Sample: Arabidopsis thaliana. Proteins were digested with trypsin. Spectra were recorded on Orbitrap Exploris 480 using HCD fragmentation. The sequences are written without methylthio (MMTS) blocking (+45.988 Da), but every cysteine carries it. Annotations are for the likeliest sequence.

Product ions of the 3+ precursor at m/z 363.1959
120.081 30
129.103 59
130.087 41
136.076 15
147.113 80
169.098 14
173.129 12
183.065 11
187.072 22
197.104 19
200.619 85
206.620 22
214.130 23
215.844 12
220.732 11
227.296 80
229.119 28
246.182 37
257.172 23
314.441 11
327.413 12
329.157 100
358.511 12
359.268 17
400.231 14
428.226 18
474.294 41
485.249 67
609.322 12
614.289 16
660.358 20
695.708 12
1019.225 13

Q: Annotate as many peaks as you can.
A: 147.113 y1, 246.182 y2, 359.268 y3, 474.294 y4, 660.358 y6, 214.130 b2, 329.157 b3, 428.226 b4, 485.249 b5, 614.289 b6, 129.103 y1-H2O, 130.087 y1-NH3, 197.104 b2-NH3, 400.231 a4, 187.072 int. GE, 229.119 int. DL

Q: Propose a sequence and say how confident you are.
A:
  GRDVGEDLVK - near certain, 99%

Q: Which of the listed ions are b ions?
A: b2, b3, b4, b5 and b6.